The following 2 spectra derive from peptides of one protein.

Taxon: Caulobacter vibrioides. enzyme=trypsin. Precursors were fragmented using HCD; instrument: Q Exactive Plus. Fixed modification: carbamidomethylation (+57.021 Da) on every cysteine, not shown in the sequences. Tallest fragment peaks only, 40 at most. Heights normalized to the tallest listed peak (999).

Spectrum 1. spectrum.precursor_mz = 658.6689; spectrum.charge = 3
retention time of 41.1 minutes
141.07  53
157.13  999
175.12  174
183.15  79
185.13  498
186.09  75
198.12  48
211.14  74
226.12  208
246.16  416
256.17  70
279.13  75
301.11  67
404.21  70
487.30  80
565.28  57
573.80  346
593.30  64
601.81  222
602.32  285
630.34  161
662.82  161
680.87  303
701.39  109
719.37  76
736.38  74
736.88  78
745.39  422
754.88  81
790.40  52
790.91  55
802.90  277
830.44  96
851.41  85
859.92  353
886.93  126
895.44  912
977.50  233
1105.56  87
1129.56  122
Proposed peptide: AIANDETLPLEERFEAR 99%
Ions assigned:
157.13  a2
175.12  y1
185.13  b2
186.09  int(AN)
246.16  y2
256.17  b3
301.11  int(AND)
404.21  y6^2+
565.28  y9-NH3^2+
573.80  y9^2+
630.34  y10^2+
680.87  y11^2+
736.38  y12-H2O^2+
736.88  y12-H2O^2+ iso1
745.39  y12^2+
802.90  y13^2+
851.41  y14-NH3^2+
859.92  y14^2+
886.93  y15-NH3^2+
895.44  y15^2+
1129.56  y9-NH3
Probable co-eluting peptide: IPQFEVDAAVAR, charge 2, m/z 658.35; its peaks: b2 211.14, y5 487.30, y7 701.39, y8 830.44, y9 977.50, y10 1105.56

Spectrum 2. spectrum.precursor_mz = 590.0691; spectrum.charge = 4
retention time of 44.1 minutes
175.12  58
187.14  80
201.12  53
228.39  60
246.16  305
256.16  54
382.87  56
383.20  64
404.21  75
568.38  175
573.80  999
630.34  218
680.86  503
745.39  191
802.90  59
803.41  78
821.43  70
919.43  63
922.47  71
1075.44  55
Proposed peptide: AALKAIANDETLPLEERFEAR 99%
Ions assigned:
175.12  y1
246.16  y2
256.16  b3
382.87  y9^3+
383.20  y9^3+ iso1
404.21  y6^2+
568.38  b6
573.80  y9^2+
630.34  y10^2+
680.86  y11^2+
745.39  y12^2+
802.90  y13^2+
803.41  y13^2+ iso1
919.43  y7-NH3

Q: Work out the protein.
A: Small ribosomal subunit protein uS14 (rpsN, Q9A8U0).

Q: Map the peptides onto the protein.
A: AALKAIANDETLPLEERFEAR (25-45), AIANDETLPLEERFEAR (29-45).

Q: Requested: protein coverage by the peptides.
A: The coverage comes to 21 of 101 residues, or 21%.